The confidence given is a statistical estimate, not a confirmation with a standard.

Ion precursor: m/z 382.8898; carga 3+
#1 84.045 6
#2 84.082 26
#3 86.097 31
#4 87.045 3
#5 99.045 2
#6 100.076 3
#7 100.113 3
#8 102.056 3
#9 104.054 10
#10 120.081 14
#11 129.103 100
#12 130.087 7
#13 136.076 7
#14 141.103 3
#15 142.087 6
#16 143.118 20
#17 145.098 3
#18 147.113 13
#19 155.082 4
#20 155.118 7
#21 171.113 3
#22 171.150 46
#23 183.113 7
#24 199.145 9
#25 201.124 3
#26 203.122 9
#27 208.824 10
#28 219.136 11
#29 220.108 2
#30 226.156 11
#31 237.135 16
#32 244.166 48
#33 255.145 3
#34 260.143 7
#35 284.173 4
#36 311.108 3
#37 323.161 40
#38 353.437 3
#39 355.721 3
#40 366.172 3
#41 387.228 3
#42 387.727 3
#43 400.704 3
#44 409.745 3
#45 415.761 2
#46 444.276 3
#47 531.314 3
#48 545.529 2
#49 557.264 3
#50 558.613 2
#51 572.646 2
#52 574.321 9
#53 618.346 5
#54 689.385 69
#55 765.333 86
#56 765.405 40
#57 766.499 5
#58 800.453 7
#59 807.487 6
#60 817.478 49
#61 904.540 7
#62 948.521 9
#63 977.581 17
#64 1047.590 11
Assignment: VVMKASSSLPK (99%)
Modifications: none | Cleavages seen: 8 of 10 | Source protein: Leydig cell tumor 10 kDa protein homolog (C19orf53, Q9UNZ5) | Position in protein: 65-75 | Neutral mass: 1145.648 Da | Order not fixed by the main ion series: S7-L9
Ion assignments:
84.082 K-17 immonium
86.097 L/I immonium
104.054 M immonium
129.103 y1-18
130.087 y1-17
147.113 y1
171.150 a2
199.145 b2
226.156 y2-18
244.166 y2
531.314 y5
618.346 y6
689.385 y7
800.453 y8-17
817.478 y8
948.521 y9
1047.590 y10

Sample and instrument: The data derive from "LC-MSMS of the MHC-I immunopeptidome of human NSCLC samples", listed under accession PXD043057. This one is from Homo sapiens. Recorded for this sample: material: lung tumor tissue; clinical group: non-small cell lung carcinoma; extract: MHC class I immunoprecipitation (W6/32), eluted peptides. Note that the peptides were measured with no protease digestion. Which instrument? orbitrap.